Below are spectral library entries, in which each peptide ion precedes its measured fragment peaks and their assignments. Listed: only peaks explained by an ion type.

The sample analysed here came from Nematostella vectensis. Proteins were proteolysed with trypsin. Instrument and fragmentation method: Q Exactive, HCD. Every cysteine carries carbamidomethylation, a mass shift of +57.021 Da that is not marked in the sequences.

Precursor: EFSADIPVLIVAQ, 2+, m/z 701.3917
[101.072, 7] immonium Q
[102.056, 7] a1
[120.081, 100] immonium F
[130.050, 30] y1-NH3
[147.077, 84] y1
[201.088, 10] y2-NH3
[218.114, 65] y2
[249.124, 8] a2
[274.106, 6] int SAD
[310.213, 32] int IPV
[317.183, 9] y3
[326.173, 6] int DIP
[423.298, 26] int IPVL
[522.367, 11] int PVLIV
[532.204, 19] b5-H2O
[550.213, 6] b5
[663.300, 6] b6
[739.467, 8] y7
[859.427, 7] b8
ID confidence: high, 98%

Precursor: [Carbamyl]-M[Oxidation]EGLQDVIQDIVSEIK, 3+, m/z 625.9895
[129.103, 8] y1-H2O
[130.087, 8] y1-NH3
[147.113, 34] y1
[163.054, 20] a1
[187.108, 9] int VS
[191.049, 94] b1
[217.084, 7] int SE
[229.120, 9] int DI
[242.150, 29] int LQ
[244.094, 43] int QD
[260.198, 48] y2
[298.140, 18] int VSE-H2O
[316.152, 17] int VSE
[320.092, 8] b2
[343.161, 23] int QDV
[357.178, 32] int LQD
[371.231, 8] y3-H2O
[377.114, 53] b3
[389.243, 7] y3
[456.247, 19] int LQDV
[457.253, 23] y8-H2O++
[476.274, 72] y4
[490.198, 33] b4
[575.342, 73] y5
[601.232, 6] b5-NH3
[688.427, 38] y6
[716.261, 49] b6-NH3
[733.285, 28] b6
[803.455, 100] y7
[815.328, 8] b7-NH3
[913.507, 9] y8-H2O
[914.485, 30] y8-NH3
[931.513, 90] y8
ID confidence: fairly high, 90%

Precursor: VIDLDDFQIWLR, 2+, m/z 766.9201
[120.081, 28] immonium F
[159.092, 12] immonium W
[175.120, 15] y1
[185.166, 100] a2
[201.124, 18] int ID-CO
[213.160, 36] b2
[229.119, 16] int ID
[242.150, 8] int QI
[288.204, 10] y2
[328.188, 43] b3
[344.145, 6] int DLD
[474.285, 22] y3
[491.213, 2] int LDDF
[504.244, 2] int DFQI
[587.369, 9] y4
[715.431, 12] y5
[862.498, 19] y6
[977.523, 19] y7
[1092.550, 37] y8
[1205.631, 19] y9
[1320.662, 72] y10
ID confidence: fairly high, 90%